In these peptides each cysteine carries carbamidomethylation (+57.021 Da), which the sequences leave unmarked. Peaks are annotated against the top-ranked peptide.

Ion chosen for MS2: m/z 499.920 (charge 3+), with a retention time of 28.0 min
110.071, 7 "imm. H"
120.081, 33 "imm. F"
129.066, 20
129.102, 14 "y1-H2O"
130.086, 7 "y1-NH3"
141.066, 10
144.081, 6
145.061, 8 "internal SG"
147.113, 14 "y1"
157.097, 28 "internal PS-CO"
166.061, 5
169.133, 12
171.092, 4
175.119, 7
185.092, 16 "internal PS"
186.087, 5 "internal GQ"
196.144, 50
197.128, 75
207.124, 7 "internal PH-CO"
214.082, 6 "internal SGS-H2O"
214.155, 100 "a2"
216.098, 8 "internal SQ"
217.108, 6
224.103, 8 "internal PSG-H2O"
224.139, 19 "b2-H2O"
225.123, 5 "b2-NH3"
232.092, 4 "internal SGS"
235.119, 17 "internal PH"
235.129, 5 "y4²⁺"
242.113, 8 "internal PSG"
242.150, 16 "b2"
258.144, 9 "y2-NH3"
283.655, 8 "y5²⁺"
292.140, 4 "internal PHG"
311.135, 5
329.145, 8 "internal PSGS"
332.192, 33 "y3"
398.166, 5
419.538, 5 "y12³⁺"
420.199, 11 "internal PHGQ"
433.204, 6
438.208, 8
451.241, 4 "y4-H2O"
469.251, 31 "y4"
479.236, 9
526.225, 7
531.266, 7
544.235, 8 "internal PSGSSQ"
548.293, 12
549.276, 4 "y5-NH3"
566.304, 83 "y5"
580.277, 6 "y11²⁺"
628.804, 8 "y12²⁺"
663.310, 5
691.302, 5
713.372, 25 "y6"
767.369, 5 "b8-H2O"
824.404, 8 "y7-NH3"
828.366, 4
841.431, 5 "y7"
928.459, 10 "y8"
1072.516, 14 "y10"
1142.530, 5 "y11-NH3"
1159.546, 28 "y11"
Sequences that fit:
#1 QLPSGSSQFPHGQK: secure, 99%
Modified residues: none; Bond coverage: 10 of 13; Organism: Homo sapiens; Measured neutral mass: 1496.738 Da

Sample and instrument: Source organism: Homo sapiens. Conditions of this sample: clinical group: histologically normal; time: adult; material: prostate; extract: basic reversed-phase peptide fractionation; method: basic reversed-phase fractionation, LTQ Orbitrap Elite; fraction: 02. These are HCD spectra.